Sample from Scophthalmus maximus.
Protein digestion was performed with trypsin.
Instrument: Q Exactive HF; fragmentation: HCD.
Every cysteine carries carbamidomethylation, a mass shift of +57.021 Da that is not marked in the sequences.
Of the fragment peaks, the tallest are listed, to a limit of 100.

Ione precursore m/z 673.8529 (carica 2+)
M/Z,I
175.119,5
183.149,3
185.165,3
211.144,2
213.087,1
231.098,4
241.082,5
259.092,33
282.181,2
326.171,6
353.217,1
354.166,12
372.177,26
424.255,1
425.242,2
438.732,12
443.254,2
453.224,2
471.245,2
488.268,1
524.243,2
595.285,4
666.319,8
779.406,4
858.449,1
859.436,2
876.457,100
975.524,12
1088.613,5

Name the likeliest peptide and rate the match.
EEIVPLAAAYDR [confident, 99%]

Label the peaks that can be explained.
876.457 y(8), 259.092 b(2), 372.177 b(3), 354.166 b(3)-H2O, 975.524 y(9), 438.732 y(8)(2+), 666.319 y(6), 175.119 y(1), 1088.613 y(10), 241.082 b(2)-H2O, 779.406 y(7), 231.098 a(2), 595.285 y(5), 183.149 int(PL-CO), 471.245 b(4), 211.144 int(PL), 443.254 a(4), 524.243 y(4), 859.436 y(8)-NH3, 282.181 int(PLA), 488.268 y(9)(2+), 424.255 int(PLAAA), 858.449 y(8)-H2O, 353.217 int(PLAA)

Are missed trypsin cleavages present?
None were missed.

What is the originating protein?
40S ribosomal protein S8 (F2P81_000277, A0A6A4TTW3), residues 191 to 202 (shared; other genes: 2).

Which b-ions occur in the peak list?
b2, b3 and b4.

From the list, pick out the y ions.
y1, y4, y5, y6, y7, y8, y9 and y10.